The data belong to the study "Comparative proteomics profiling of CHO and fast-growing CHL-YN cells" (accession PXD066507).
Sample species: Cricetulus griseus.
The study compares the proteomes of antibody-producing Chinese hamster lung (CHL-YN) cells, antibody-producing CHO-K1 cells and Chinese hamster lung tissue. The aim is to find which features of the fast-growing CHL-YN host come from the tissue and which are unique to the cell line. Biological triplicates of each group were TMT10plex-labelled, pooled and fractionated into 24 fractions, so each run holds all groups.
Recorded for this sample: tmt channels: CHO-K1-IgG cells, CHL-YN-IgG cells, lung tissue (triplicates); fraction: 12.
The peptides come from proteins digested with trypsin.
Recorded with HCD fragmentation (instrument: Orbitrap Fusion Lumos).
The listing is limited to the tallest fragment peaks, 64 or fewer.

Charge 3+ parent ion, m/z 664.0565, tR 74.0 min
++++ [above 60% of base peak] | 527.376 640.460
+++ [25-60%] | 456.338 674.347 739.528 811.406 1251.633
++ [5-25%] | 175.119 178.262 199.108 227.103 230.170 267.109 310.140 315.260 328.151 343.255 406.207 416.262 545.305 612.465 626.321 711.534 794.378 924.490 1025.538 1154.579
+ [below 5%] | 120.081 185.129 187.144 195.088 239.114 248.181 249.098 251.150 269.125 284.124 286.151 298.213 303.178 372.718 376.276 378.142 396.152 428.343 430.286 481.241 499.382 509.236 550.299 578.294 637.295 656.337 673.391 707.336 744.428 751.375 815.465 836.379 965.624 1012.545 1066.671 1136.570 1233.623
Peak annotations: 175.119 [y1]; 303.178 [y2]; 416.262 [y3]; 545.305 [y4]; 674.347 [y5]; 811.406 [y6]; 406.207 [y6^2]; 924.490 [y7]; 1025.538 [y8]; 1154.579 [y9]; 1251.633 [y10]; 626.321 [y10^2]; 343.255 [b1]; 456.338 [b2]; 527.376 [b3]; 640.460 [b4]; 739.528 [b5]; 965.624 [b7]; 1066.671 [b8]; 286.151 [y2-NH3]; 656.337 [y5-H2O]; 794.378 [y6-NH3]; 1136.570 [y9-H2O]; 1233.623 [y10-H2O]; 315.260 [a1]; 428.343 [a2]; 499.382 [a3]; 612.465 [a4]; 711.534 [a5]; 185.129 [internal-LA]; 199.108 [internal-PE-CO]; 227.103 [internal-PE]; 239.114 [internal-HE-CO]; 249.098 [internal-HE-H2O]; 251.150 [internal-IH]; 267.109 [internal-HE]; 298.213 [internal-LAL]; 310.140 [internal-PET-H2O]; 328.151 [internal-PET]; 378.142 [internal-HEE-H2O]; 396.152 [internal-HEE]; 481.241 [internal-ETIH]; 509.236 [internal-IHEE]; 578.294 [internal-PETIH]; 707.336 [internal-PETIHE]; 230.170 [tag ion]
Sequence: (tmt)-ILALVPETIHEELQR
How sure: firm
Other candidates: none
Molecular formula: C87[13C]4H153N22[15N]O26 | Theoretical neutral mass: 1989.1462 Da | Mass error: +0.8 ppm | Share of listed intensity explained: 92% | Bonds covered: 14 of 14 | Precursor neutral mass: 1989.148 Da | Order not shown by the fragments: none